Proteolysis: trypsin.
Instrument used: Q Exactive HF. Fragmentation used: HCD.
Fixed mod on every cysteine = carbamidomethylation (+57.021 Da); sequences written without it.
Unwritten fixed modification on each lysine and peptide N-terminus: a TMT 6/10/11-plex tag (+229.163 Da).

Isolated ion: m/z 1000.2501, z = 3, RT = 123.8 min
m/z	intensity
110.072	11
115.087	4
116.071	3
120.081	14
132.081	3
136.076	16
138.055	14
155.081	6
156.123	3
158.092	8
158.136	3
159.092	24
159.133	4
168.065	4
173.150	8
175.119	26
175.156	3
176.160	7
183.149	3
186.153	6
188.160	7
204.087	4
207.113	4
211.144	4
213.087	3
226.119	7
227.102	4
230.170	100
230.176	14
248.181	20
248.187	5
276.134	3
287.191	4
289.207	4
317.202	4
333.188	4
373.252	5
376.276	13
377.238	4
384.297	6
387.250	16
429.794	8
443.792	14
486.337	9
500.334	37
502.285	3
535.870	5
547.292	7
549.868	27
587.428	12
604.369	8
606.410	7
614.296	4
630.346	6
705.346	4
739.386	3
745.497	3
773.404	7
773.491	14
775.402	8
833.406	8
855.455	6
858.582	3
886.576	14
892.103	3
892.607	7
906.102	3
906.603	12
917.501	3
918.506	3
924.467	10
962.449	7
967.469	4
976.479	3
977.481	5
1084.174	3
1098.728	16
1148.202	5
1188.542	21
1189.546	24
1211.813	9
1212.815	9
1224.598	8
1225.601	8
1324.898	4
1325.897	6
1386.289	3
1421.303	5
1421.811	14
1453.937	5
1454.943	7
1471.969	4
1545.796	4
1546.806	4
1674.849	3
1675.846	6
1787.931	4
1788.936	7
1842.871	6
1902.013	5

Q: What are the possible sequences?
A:
#1 KGEILVIIEKPEEQWWSAR (99%)

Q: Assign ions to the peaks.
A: y1-NH3 = 158.092, imm. W = 159.092, y1 = 175.119, tag ion = 230.170, y3 = 333.188, b3^2+ = 387.250, b4^2+ = 443.792, b5^2+ = 500.334, b6^2+ = 549.868, b1 = 587.428, b7^2+ = 606.410, y5 = 705.346, a3 = 745.497, y10^2+ = 773.404, b3 = 773.491, y6 = 833.406, a4 = 858.582, b4 = 886.576, b10^2+ = 906.102, y7 = 962.449, b6 = 1098.728, y9 = 1188.542, y9 isotope = 1189.546, b7 = 1211.813, b7 isotope = 1212.815, b8 = 1324.898, b8 isotope = 1325.897, b9 = 1453.937, b9 isotope = 1454.943, y10 = 1545.796, y10 isotope = 1546.806, y11 = 1674.849, y11 isotope = 1675.846, y12 = 1787.931, y12 isotope = 1788.936

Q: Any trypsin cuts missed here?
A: 1 missed: after K1.